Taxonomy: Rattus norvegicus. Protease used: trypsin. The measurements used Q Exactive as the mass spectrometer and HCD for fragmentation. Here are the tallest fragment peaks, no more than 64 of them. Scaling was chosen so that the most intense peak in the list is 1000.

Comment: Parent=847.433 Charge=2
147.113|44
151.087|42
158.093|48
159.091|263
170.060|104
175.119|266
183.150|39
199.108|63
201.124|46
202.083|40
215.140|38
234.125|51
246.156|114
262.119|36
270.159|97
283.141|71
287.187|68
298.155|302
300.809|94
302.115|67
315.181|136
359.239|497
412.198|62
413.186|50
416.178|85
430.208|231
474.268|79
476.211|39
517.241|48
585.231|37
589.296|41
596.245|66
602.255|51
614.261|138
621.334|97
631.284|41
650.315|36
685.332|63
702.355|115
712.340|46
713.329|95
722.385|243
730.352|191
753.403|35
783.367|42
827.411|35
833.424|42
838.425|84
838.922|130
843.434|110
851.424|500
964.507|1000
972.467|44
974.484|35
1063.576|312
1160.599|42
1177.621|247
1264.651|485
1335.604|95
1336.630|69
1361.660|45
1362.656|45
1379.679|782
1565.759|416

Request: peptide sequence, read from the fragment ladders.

Precursor m/z 847.433, charge 2+, neutral mass 1692.851 Da.

y ladder as read from the C-terminus, with water plus a proton (19.018) as the base:
y1 175.119: +156.101 = R
y2 246.156: +71.037 = A
y3 359.239: +113.083 = L/I
y4 474.268: +115.029 = D
y5 621.334: +147.066 = F
y6 722.385: +101.051 = T
y7 851.424: +129.039 = E
y8 964.507: +113.083 = L/I
y9 1063.576: +99.069 = V
y10 1177.621: +114.045 = N
y11 1264.651: +87.030 = S
y12 1379.679: +115.028 = D
y13 1565.759: +186.080 = W
How far from the last y ion to MH+? 128.10 = K

b ions read from the N-terminal end; the starting point is a proton (1.007):
b2 315.181: +314.174 = a gap that fits K + W (order open)
b3 430.208: +115.027 = D
b4 517.241: +87.033 = S
b5 631.284: +114.043 = N
b6 730.352: +99.068 = V
b7 843.434: +113.082 = L/I

The matched peptide is KWDSNVIETFDIAR, calculated mass 1692.847 Da. The mass differences alone cannot distinguish L from I.

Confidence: 99%
Fragment ions: 175.12 (y1), 246.16 (y2), 359.24 (y3), 474.27 (y4), 621.33 (y5), 722.39 (y6), 851.42 (y7), 964.51 (y8), 1063.58 (y9), 1177.62 (y10), 1264.65 (y11), 1379.68 (y12), 1565.76 (y13), 315.18 (b2), 430.21 (b3), 517.24 (b4), 631.28 (b5), 730.35 (b6), 843.43 (b7), 158.09 (y1-NH3), 1160.60 (y10-NH3), 1361.66 (y12-H2O), 1362.66 (y12-NH3), 298.16 (b2-NH3), 412.20 (b3-H2O), 413.19 (b3-NH3), 614.26 (b5-NH3), 712.34 (b6-H2O), 713.33 (b6-NH3), 287.19 (a2), 702.36 (a6), 838.43 (parent-H2O^2+), 838.92 (parent-NH3^2+), 202.08 (int. SN), 302.12 (int. WD), 416.18 (int. DSNV), 159.09 (imm. W)